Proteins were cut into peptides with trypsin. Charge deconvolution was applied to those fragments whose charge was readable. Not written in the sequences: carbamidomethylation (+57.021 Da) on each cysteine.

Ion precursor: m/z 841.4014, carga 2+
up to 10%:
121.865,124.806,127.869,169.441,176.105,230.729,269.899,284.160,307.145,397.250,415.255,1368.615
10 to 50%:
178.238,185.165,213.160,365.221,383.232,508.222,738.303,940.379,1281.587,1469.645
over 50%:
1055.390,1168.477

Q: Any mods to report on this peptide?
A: None.

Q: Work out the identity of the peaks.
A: [(307.145, "y2 +CK"), (508.222, "y4 +SN"), (738.303, "y6 +TE"), (940.379, "y8 +SD"), (1055.390, "y9 +D"), (1168.477, "y10 +I"), (1281.587, "y11 +I"), (1368.615, "y12 +S"), (1469.645, "y13 +T"), (213.160, "b2 +LV"), (383.232, "b4-H2O"), (185.165, "a2"), (415.255, "internal TSII")]

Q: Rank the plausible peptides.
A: LVTSIIDSDTESNCK
P(correct): 99%
Not ruled out: none in contention

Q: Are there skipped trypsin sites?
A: Zero.

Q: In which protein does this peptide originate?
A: Snurportin-1 (LOC113496562, A0A7E5VTN1, Trichoplusia ni), residues 10 to 24.